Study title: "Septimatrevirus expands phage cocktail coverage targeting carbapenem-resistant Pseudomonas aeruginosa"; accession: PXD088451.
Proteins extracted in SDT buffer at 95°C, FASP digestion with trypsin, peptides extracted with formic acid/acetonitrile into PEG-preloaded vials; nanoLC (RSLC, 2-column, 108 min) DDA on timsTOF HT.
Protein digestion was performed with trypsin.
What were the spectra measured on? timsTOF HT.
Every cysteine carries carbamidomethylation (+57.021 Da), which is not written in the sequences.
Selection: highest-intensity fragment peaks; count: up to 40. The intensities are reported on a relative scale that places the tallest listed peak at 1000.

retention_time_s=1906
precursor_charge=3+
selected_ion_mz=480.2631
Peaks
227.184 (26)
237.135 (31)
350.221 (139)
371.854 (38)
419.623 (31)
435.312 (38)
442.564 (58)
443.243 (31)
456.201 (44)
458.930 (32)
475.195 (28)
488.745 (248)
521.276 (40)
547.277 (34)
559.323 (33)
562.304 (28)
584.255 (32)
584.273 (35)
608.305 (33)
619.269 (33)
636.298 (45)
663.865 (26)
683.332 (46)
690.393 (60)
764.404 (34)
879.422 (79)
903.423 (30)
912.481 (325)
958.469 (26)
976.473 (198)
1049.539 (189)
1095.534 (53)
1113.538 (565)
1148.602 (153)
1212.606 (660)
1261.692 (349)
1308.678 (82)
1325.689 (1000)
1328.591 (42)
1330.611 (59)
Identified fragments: [(521.28, "y4"), (636.30, "y5"), (764.40, "y6"), (879.42, "y7"), (976.47, "y8"), (488.75, "y8^2"), (1113.54, "y9"), (1212.61, "y10"), (1325.69, "y11"), (619.27, "y5-17"), (912.48, "y8-64"), (958.47, "y8-18"), (1049.54, "y9-64"), (1095.53, "y9-18"), (1148.60, "y10-64"), (1261.69, "y11-64"), (1308.68, "y11-17"), (458.93, "prec-64^3"), (237.14, "internal-VH"), (350.22, "internal-LVH"), (584.27, "internal-PDKDQ"), (683.33, "internal-PDKDQV")]
Peptide matches:
* ILVHPDKDQVM(ox)K (prob. 0.99)
Theoretical neutral mass: 1437.7650 Da
Precursor error: +1.7 ppm
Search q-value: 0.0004
Precursor neutral mass: 1437.767 Da
Order not shown by the fragments: Q9-K12